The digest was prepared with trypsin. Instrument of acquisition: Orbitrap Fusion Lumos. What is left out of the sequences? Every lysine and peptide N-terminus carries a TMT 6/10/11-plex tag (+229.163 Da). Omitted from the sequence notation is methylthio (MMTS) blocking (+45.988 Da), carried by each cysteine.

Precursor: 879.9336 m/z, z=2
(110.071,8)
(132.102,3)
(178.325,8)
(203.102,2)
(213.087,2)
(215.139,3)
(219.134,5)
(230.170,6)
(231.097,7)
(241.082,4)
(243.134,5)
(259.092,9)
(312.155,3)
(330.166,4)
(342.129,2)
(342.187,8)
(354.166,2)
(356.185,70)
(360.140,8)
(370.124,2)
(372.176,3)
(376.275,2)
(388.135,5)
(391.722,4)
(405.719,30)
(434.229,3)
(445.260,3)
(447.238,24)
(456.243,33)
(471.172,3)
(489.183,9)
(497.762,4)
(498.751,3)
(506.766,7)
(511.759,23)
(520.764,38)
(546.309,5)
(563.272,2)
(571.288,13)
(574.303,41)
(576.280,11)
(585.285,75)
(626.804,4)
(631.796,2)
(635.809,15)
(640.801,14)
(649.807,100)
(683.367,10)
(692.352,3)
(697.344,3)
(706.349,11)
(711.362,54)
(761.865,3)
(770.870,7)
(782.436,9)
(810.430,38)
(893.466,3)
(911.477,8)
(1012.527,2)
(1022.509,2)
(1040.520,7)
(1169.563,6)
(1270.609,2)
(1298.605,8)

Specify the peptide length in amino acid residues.
Its length is 14 residues.

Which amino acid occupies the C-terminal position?
Leucine or isoleucine (L/I)

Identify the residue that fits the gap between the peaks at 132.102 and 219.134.
Gap: 87.032 | Match: serine (S) | Residue mass: 87.032

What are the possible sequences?
ASGEHVTEEEIESL (99%)

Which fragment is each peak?
132.102: y1 | 219.134: y2 | 445.260: b3 | 574.303: b4 | 711.362: b5 | 810.430: b6 | 911.477: b7 | 456.243: b7²⁺ | 1040.520: b8 | 520.764: b8²⁺ | 1169.563: b9 | 585.285: b9²⁺ | 1298.605: b10 | 649.807: b10²⁺ | 706.349: b11²⁺ | 770.870: b12²⁺ | 330.166: y3-H2O | 893.466: b7-H2O | 447.238: b7-H2O²⁺ | 1022.509: b8-H2O | 511.759: b8-H2O²⁺ | 576.280: b9-H2O²⁺ | 640.801: b10-H2O²⁺ | 697.344: b11-H2O²⁺ | 761.865: b12-H2O²⁺ | 546.309: a4 | 683.367: a5 | 782.436: a6 | 1012.527: a8 | 1270.609: a10 | 203.102: internal-TE-CO | 213.087: internal-TE-H2O | 215.139: internal-EI-CO | 231.097: internal-TE | 241.082: internal-EE-H2O | 243.134: internal-EI | 259.092: internal-EE | 342.129: internal-TEE-H2O | 354.166: internal-EEI-H2O | 360.140: internal-TEE | 370.124: internal-EEE-H2O | 372.176: internal-EEI | 388.135: internal-EEE | 489.183: internal-TEEE | 110.071: H immonium | 230.170: intact tag

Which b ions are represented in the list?
b3, b4, b5, b6, b7, b8, b9, b10, b11 and b12.